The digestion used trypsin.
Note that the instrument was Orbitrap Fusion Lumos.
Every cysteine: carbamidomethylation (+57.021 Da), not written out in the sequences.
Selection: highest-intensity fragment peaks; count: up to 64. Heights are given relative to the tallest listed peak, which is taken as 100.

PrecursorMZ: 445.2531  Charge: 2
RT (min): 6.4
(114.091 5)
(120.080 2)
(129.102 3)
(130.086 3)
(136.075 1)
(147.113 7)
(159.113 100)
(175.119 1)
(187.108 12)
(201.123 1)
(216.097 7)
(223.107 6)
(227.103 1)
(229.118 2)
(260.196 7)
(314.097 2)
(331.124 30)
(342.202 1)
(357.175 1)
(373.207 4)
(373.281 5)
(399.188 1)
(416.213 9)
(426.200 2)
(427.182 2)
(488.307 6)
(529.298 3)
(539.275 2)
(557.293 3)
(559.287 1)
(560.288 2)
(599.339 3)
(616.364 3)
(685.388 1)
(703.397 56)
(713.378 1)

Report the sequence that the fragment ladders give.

With a charge of 2+, the precursor at m/z 445.2531 amounts to 888.492 Da as a neutral molecule.

With water plus a proton (19.018) as the starting point, the y ladder from the C-terminus reads:
y1 147.113: +128.095 = K
y2 260.196: +113.083 = L/I
y3 373.281: +113.085 = L/I
y4 488.307: +115.026 = D
y5 616.364: +128.057 = Q
y6 703.397: +87.033 = S
Whole peptide (MH+) minus the last y ion: 186.10 = a gap, perhaps S + V

Partial sequence: [gap 186.10]SQDLLK. L is written for L/I.

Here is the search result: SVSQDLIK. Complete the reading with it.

- SV: calculated 186.100, observed 186.10
Peptide mass: 888.492 Da (calculated).

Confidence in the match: 0.99
Interpreted peaks:
- 129.102: y1-H2O
- 130.086: y1-NH3
- 147.113: y1
- 159.113: a2
- 187.108: b2
- 201.123: internal DL-CO
- 216.097: internal SQ
- 229.118: internal DL
- 260.196: y2
- 331.124: internal SQD
- 342.202: internal DLI
- 357.175: internal QDL
- 373.281: y3
- 488.307: y4
- 599.339: y5-NH3
- 616.364: y5
- 685.388: y6-H2O
- 703.397: y6